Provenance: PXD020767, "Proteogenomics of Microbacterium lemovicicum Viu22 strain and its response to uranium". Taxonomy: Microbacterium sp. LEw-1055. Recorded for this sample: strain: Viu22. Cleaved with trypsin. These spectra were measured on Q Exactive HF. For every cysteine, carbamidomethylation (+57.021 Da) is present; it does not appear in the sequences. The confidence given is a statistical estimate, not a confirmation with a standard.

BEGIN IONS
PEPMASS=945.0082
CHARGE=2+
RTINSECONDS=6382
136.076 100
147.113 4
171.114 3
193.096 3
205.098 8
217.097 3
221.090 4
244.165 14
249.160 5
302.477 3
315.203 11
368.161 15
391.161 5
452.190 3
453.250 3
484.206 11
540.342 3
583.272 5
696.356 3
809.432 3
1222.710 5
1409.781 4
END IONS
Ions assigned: y1 +K at 147.113 | y2 +P at 244.165 | y3 +A at 315.203 | y12 at 1222.710 | b2 +FG at 205.098 | b3 +Y at 368.161 | internal VA at 171.114 | internal GY-28 at 193.096 | internal GY at 221.090 | internal PDGVD at 484.206 | internal PDGVDV at 583.272 | Imm-Y at 136.076
Shortlist:
1. FGYIDAPDGVDVILVAPK, good
Mods: none; Formula: C89H137N19O26; Backbone bonds with an ion: 6 of 17; Neutral mass: 1888.002 Da; Order not shown by the fragments: F1-G2, I4-A6, P7-V15